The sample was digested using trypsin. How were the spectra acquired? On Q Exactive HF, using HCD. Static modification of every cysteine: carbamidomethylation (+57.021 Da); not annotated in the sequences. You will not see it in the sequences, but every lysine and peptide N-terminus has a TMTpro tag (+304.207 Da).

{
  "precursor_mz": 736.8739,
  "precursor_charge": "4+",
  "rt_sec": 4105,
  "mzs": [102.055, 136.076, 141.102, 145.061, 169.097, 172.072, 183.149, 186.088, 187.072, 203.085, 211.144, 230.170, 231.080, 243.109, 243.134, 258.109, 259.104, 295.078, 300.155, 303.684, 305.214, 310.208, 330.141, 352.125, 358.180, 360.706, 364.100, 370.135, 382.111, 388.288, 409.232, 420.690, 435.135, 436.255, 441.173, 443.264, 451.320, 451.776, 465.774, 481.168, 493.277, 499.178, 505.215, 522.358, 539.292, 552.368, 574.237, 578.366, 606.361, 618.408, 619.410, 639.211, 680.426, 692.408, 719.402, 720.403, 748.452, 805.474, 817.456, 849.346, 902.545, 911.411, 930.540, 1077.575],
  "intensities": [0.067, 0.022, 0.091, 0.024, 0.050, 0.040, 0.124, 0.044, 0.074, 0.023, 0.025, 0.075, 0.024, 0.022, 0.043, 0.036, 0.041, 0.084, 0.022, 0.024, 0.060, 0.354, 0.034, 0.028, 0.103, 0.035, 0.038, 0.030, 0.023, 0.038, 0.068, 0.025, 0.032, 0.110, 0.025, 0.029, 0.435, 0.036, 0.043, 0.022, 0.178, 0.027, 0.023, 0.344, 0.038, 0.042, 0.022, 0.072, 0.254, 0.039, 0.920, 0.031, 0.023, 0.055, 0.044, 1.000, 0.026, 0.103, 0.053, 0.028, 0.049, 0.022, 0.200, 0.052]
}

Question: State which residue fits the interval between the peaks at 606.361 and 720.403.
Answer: A difference of 114.042 is observed; it matches asparagine (N), residue mass 114.043.

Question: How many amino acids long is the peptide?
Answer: A total of 23 residues.

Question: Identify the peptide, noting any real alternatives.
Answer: MGINPIM(+15.99)M(+15.99)SAGELESGNAGEPAK (prob. 99%)

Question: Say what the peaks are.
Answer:
  102.055 imm. E
  141.102 int PA-CO
  145.061 int SG
  169.097 int PA
  172.072 int GN
  183.149 int PI-CO
  186.088 int NA
  187.072 int GE
  211.144 int PI
  243.109 int GNA
  243.134 int EL
  258.109 int AGE
  259.104 int SGN
  295.078 int M(+15.99)M(+15.99)
  300.155 int GEL
  305.214 whole tag
  310.208 y3 2+
  330.141 int SGNA
  358.180 int PIM(+15.99)
  364.100 int M(+15.99)M(+15.99)S-H2O
  382.111 int M(+15.99)M(+15.99)S
  436.255 b1
  451.320 y1
  493.277 b2
  505.215 int PIM(+15.99)M(+15.99)
  522.358 y2
  578.366 a3
  606.361 b3
  619.410 y3
  692.408 a4
  720.403 b4
  748.452 y4
  805.474 y5
  817.456 b5
  902.545 a6
  930.540 b6
  1077.575 b7